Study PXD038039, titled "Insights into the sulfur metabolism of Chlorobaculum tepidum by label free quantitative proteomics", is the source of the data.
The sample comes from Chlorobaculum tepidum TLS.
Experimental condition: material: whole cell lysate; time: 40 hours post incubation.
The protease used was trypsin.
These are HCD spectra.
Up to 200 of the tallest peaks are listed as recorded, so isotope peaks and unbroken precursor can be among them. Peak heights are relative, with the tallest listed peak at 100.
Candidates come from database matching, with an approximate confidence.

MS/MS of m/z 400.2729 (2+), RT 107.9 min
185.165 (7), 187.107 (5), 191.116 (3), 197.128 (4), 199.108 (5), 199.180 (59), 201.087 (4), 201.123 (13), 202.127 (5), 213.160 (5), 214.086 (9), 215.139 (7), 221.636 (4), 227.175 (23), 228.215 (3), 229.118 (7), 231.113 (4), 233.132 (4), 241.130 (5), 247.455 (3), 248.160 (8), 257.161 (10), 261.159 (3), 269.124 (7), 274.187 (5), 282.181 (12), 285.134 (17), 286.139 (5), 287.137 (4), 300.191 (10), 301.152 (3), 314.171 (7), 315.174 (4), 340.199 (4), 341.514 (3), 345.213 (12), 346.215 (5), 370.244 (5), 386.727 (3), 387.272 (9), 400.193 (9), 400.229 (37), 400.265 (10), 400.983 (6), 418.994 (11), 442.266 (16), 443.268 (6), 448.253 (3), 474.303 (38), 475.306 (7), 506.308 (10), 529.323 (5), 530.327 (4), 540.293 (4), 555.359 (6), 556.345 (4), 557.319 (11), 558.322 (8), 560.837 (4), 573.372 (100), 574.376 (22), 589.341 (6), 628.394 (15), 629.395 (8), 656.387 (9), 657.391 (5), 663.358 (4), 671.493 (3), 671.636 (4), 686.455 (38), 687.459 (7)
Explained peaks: 185.165: internal LV-CO | 187.107: internal VS | 199.180: a2 | 201.123: internal SL | 202.127: internal SL M+1 | 213.160: internal LV | 227.175: b2 | 257.161: y2-NH3 | 274.187: y2 | 282.181: internal LVS-H2O | 300.191: internal LVS | 370.244: y3-NH3 | 387.272: y3 | 474.303: y4 | 475.306: y4 M+1 | 555.359: y5-H2O | 556.345: y5-NH3 | 573.372: y5 | 574.376: y5 M+1 | 686.455: y6 | 687.459: y6 M+1
Call: ILVSLVR
Confidence in the match: high, 99%
Mods: none
Molecular formula: C37H70N10O9
Share of listed intensity explained: 53%
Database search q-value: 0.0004
Organism: Chlorobaculum tepidum
Neutral mass: 798.531 Da
Order taken from the database: V6-R7